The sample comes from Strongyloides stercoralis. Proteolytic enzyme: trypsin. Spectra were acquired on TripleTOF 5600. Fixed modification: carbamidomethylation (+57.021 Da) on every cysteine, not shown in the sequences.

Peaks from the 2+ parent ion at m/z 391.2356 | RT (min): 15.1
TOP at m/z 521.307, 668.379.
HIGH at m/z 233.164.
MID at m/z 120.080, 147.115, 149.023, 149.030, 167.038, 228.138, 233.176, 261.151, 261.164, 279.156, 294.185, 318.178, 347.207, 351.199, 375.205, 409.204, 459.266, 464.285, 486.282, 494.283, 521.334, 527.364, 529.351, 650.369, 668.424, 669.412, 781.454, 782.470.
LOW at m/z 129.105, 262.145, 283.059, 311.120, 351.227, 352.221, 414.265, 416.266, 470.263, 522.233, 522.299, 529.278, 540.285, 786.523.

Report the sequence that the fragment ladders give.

Precursor m/z = 391.2356, charge = 2+, neutral mass = 780.457 Da.

From a start of water plus a proton (19.018), the y ions read from the C-terminal end:
y1 147.115: +128.097 = K
y2 294.185: +147.070 = F
y3 351.199: +57.014 = G
y4 464.285: +113.086 = L/I
y5 521.307: +57.022 = G
y6 668.379: +147.072 = F
From the last y ion to the whole peptide (MH+): 113.08 = L/I

b ladder as read from the N-terminus, with a proton (1.007) as the base:
b2 261.164: +260.157 = a gap that may be F + L/I (this step gives no order)
b3 318.178: +57.014 = G

Matched to IFGIGFK, 780.453 Da calc. Caveat: nothing in these steps tells L from I.

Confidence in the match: 99%
Marked peaks: y(1) +K at 147.115 | y(2) +F at 294.185 | y(3) +G at 351.199 | y(4) +I at 464.285 | y(5) +G at 521.307 | y(6) +F at 668.379 | b(2) +IF at 261.164 | b(3) +G at 318.178 | a(2) at 233.164 | int(FGIG) at 375.205 | imm(F) at 120.080